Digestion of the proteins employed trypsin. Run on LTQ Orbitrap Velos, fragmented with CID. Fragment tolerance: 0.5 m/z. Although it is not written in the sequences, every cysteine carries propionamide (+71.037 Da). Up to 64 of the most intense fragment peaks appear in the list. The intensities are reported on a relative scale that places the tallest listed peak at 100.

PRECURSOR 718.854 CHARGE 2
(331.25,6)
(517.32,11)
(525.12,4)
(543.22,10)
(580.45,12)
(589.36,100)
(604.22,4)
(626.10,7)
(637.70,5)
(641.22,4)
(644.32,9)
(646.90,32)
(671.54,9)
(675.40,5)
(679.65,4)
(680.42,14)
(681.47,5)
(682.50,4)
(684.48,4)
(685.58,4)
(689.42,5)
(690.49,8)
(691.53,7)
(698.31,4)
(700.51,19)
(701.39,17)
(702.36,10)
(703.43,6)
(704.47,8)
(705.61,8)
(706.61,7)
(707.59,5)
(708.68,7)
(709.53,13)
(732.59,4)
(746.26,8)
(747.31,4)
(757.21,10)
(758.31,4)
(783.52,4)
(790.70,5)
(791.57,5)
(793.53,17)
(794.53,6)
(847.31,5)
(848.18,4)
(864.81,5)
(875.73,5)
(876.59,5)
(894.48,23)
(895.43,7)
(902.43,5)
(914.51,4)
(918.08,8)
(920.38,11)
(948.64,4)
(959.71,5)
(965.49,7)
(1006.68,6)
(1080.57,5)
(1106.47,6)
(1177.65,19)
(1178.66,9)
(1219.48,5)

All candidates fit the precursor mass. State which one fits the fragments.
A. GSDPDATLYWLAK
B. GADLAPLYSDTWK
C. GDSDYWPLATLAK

A - GSDPDATLYWLAK. Number of matched b and y ions: 17 for A, 3 for B and 6 for C.

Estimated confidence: 0.99
Labelled peaks: 331.25 [y3], 517.32 [y4], 525.12 [b6-H2O], 543.22 [b6], 580.45 [y10-H2O++], 589.36 [y10++], 644.32 [b7], 646.90 [y11++], 680.42 [y5], 681.47 [y5 iso1], 690.49 [y12++], 757.21 [b8], 758.31 [b8 iso1], 793.53 [y6], 794.53 [y6 iso1], 894.48 [y7], 895.43 [y7 iso1], 902.43 [b9-H2O], 920.38 [b9], 965.49 [y8], 1080.57 [y9], 1106.47 [b10], 1177.65 [y10], 1178.66 [y10 iso1], 1219.48 [b11]